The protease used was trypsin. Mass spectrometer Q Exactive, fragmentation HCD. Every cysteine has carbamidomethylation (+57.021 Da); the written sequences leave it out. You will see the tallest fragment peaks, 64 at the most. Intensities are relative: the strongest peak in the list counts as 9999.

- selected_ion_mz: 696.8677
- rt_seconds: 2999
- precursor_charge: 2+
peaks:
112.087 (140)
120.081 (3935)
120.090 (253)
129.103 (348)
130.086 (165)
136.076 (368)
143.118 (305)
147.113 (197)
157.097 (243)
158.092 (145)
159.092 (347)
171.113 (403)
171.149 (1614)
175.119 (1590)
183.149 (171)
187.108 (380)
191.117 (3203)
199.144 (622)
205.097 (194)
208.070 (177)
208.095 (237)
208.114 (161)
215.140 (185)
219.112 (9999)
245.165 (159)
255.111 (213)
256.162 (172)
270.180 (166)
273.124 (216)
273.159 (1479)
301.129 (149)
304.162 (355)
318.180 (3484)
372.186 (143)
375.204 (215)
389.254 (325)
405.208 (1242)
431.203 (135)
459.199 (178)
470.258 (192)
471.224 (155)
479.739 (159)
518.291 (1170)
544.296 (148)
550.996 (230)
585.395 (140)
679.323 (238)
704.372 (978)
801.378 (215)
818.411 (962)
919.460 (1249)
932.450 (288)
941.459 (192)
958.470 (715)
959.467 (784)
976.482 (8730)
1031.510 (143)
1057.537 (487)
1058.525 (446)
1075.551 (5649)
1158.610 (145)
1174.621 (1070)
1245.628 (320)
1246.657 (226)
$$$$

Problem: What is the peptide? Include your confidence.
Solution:
1. FAVVGTNWITER, firm

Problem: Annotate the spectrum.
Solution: {"imm R-NH3": 112.09, "imm F": 120.08, "internal-VG-CO": 129.10, "internal-AV-CO": 143.12, "internal-VG": 157.10, "y1-NH3": 158.09, "imm W": 159.09, "internal-AV": 171.11, "internal-VV-CO": 171.15, "y1": 175.12, "a2": 191.12, "internal-VV": 199.14, "internal-IT": 215.14, "b2": 219.11, "internal-VVG": 256.16, "internal-AVV": 270.18, "internal-NW": 301.13, "y2": 304.16, "b3": 318.18, "internal-VGTN": 372.19, "y3": 405.21, "internal-GTNW": 459.20, "y8-H2O^2+": 479.74, "y4": 518.29, "y5": 704.37, "y6": 818.41, "y7": 919.46, "y8-H2O": 958.47, "y8-H2O 13C": 959.47, "y8": 976.48, "y9-H2O": 1057.54, "y9-NH3": 1058.53, "y9": 1075.55, "y10": 1174.62}

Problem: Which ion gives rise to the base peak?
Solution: It is b2 at m/z 219.112: the first 2 residues (FA), charge 1+.

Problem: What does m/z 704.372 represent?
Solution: m/z 704.372 = y5; the last 5 residues (WITER), charge 1+.

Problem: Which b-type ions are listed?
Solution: b2 and b3.

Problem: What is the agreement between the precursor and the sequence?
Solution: From the calculated m/z, 696.8672, an error of +0.8 ppm follows.